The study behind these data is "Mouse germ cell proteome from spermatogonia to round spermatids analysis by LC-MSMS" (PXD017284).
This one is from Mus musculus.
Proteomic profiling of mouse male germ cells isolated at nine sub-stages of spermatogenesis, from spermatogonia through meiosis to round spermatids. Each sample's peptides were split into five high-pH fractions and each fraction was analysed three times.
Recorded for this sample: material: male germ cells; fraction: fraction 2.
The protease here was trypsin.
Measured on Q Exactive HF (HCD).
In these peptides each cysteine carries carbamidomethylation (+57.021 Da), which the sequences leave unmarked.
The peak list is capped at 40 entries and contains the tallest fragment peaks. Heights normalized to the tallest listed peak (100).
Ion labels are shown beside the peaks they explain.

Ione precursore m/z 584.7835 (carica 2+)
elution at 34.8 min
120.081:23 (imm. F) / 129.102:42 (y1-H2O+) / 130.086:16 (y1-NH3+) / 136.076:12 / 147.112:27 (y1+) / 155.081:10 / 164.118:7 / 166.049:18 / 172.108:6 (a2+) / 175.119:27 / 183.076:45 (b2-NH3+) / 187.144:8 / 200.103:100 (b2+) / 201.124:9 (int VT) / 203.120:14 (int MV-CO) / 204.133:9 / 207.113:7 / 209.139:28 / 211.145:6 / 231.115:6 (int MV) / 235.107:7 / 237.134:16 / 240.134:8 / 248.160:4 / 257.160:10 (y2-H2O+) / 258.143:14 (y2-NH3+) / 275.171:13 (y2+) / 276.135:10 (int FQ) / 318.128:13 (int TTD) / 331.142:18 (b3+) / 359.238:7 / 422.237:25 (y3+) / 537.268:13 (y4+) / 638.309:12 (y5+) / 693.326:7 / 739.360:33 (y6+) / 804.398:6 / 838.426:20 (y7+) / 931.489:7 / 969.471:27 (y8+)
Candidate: AQMVTTDFQK [0.99]
PTMs: none | Formula: C50H81N13O17S | Calculated mass: 1167.5594 Da | Matched intensity: 72% | Bond coverage: 8 of 9 | Source protein: Proteasome subunit beta type-3 (Psmb3, Q9R1P1) | Residues: 32-41 | Measured neutral mass: 1167.552 Da | Peptide ends: one end was not made by the enzyme